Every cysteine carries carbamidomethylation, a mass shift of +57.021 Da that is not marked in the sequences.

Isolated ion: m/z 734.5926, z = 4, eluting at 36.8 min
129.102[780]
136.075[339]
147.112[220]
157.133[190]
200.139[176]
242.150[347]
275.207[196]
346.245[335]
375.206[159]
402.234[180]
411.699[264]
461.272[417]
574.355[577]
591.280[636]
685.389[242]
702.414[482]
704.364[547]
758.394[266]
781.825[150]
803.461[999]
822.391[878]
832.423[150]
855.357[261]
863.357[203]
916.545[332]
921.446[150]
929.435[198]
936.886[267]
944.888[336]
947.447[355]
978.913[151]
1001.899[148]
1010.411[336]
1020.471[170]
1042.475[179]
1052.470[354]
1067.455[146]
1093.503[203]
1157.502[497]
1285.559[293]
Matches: {"KVM[Oxidation]SELQDM[Oxidation]DESHYYMITQLDAKK": "70%", "KVM[Oxidation]SELQDMDESHYYM[Oxidation]ITQLDAKK": "25%"}
Matched peaks under the best match: 147.11: y1 | 275.21: y2 | 346.25: y3 | 461.27: y4 | 574.36: y5 | 702.41: y6 | 803.46: y7 | 402.23: y7²⁺ | 916.55: y8 | 921.45: y15²⁺ | 1052.47: y17²⁺ | 375.21: b3 | 591.28: b5 | 704.36: b6 | 832.42: b7 | 947.45: b8 | 781.83: b13²⁺ | 863.36: b14²⁺ | 944.89: b15²⁺ | 1010.41: b16²⁺ | 129.10: y1-H2O | 685.39: y6-NH3 | 1020.47: y17-CH4SO²⁺ | 929.44: b8-H2O | 1001.90: b16-NH3²⁺ | 200.14: internal AK | 242.15: internal LQ | 136.08: imm Y

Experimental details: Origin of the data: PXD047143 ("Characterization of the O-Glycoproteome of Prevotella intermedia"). Sample species: Prevotella intermedia ATCC 25611 = DSM 20706. Sample conditions: strain: ATCC 25611. Proteins were digested with trypsin. The instrument used was Orbitrap Fusion Lumos.